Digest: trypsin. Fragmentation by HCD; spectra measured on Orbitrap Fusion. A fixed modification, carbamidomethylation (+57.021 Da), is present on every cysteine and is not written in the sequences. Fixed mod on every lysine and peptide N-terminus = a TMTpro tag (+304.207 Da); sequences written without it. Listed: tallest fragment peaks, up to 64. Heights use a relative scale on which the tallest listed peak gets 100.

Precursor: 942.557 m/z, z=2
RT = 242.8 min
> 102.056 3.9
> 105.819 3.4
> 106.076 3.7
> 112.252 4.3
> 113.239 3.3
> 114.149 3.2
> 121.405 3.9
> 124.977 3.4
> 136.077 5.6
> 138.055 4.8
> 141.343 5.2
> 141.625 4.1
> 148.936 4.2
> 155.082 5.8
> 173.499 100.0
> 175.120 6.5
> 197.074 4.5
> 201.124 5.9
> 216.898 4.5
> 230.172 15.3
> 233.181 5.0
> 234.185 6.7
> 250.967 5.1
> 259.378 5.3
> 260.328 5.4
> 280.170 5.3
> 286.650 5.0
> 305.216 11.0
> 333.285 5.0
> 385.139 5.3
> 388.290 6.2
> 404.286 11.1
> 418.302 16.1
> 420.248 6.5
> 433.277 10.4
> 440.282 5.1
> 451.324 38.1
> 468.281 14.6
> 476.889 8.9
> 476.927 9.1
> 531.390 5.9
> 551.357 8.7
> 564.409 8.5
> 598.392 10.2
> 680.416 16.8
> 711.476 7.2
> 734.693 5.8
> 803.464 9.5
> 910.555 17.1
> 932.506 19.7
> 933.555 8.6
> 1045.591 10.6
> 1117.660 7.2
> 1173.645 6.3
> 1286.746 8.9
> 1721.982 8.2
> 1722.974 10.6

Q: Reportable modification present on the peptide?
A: No.

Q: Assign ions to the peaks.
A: 451.324 = y1; 598.392 = y2; 711.476 = y3; 433.277 = b1; 803.464 = b4; 932.506 = b5; 1045.591 = b6; 1173.645 = b7; 1286.746 = b8; 933.555 = prec-H2O++; 102.056 = immonium E; 305.216 = whole tag

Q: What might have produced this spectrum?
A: QQLEELQLFK - 99%